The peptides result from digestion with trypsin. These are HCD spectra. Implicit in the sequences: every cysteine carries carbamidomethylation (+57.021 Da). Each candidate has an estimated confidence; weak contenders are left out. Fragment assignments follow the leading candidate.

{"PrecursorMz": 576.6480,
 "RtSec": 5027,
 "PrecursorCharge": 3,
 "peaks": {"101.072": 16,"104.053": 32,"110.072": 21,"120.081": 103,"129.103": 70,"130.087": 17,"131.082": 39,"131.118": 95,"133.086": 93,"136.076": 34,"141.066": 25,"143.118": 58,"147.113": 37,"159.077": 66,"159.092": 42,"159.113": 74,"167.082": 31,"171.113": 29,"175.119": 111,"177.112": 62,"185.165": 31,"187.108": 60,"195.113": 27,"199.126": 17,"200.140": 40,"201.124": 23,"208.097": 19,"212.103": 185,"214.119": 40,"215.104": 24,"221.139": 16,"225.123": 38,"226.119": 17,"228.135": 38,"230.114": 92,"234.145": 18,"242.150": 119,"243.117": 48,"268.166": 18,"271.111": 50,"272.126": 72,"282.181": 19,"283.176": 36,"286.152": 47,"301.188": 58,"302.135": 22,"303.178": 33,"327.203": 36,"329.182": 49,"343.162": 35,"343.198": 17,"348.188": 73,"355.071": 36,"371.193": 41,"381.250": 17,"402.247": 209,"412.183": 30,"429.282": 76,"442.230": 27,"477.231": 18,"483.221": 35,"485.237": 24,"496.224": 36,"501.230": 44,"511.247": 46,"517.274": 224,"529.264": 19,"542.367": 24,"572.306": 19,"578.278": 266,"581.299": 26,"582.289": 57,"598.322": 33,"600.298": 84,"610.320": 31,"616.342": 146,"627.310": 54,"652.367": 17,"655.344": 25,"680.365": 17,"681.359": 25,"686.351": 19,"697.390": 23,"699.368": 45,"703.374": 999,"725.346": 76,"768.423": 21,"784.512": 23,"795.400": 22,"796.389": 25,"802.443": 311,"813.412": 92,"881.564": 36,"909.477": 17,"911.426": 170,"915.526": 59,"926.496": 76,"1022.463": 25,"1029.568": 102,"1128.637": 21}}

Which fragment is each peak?
175.119 y1+; 303.178 y2+; 402.247 y3+; 517.274 y4+; 616.342 y5+; 703.374 y6+; 802.443 y7+; 915.526 y8+; 1029.568 y9+; 1128.637 y10+; 159.077 b2+; 230.114 b3+; 329.182 b4+; 501.230 b6+; 600.298 b7+; 699.368 b8+; 813.412 b9+; 926.496 b10+; 286.152 y2-NH3+; 686.351 y6-NH3+; 141.066 b2-H2O+; 212.103 b3-H2O+; 483.221 b6-H2O+; 582.289 b7-H2O+; 681.359 b8-H2O+; 795.400 b9-H2O+; 796.389 b9-NH3+; 909.477 b10-NH3+; 131.082 a2+; 301.188 a4+; 572.306 a7+; 143.118 internal AV-CO; 159.113 internal VS-CO; 171.113 internal AV; 187.108 internal VS; 200.140 internal NL-CO; 214.119 internal VN; 215.104 internal DV; 228.135 internal NL; 272.126 internal VGD; 302.135 internal SVD; 327.203 internal VNL; 343.162 internal DVQ; 371.193 internal VGDV; 442.230 internal VDVQ; 101.072 immonium Q

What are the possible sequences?
ASAVGDVVNLVSVDVQR
Confidence: very high